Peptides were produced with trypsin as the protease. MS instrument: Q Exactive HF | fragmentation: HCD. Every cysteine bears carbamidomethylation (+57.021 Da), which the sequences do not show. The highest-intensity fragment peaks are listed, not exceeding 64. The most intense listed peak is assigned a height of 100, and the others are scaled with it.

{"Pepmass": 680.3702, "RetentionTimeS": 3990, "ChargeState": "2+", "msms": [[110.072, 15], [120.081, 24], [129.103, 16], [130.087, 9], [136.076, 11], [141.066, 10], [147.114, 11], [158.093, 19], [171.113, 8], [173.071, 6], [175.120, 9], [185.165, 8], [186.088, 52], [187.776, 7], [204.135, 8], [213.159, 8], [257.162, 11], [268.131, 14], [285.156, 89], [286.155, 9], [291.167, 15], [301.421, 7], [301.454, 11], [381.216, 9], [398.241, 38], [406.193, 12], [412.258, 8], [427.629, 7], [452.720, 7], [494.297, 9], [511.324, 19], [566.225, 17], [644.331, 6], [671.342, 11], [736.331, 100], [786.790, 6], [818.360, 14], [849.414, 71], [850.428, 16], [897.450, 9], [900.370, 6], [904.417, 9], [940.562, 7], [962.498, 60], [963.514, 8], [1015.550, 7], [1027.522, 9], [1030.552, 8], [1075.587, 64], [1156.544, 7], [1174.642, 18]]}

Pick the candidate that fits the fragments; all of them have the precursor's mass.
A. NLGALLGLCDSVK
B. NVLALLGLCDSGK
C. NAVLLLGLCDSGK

The answer is C. Tally of matched b and y ions: 4 for A, 10 for B and 14 for C.

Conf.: 99%
Identified fragments:
* 147.114 = y1+ +K
* 204.135 = y2+ +G
* 291.167 = y3+ +S
* 406.193 = y4+ +D
* 566.225 = y5+ +C
* 736.331 = y7+ +GL
* 849.414 = y8+ +L
* 962.498 = y9+ +L
* 1075.587 = y10+ +L
* 1174.642 = y11+ +V
* 186.088 = b2+ +NA
* 285.156 = b3+ +V
* 398.241 = b4+ +L
* 511.324 = b5+ +L
* 129.103 = y1-H2O+
* 130.087 = y1-NH3+
* 268.131 = b3-NH3+
* 381.216 = b4-NH3+
* 494.297 = b5-NH3+
* 158.093 = a2+
* 257.162 = a3+
* 171.113 = internal AV
* 185.165 = internal VL-CO
* 213.159 = internal VL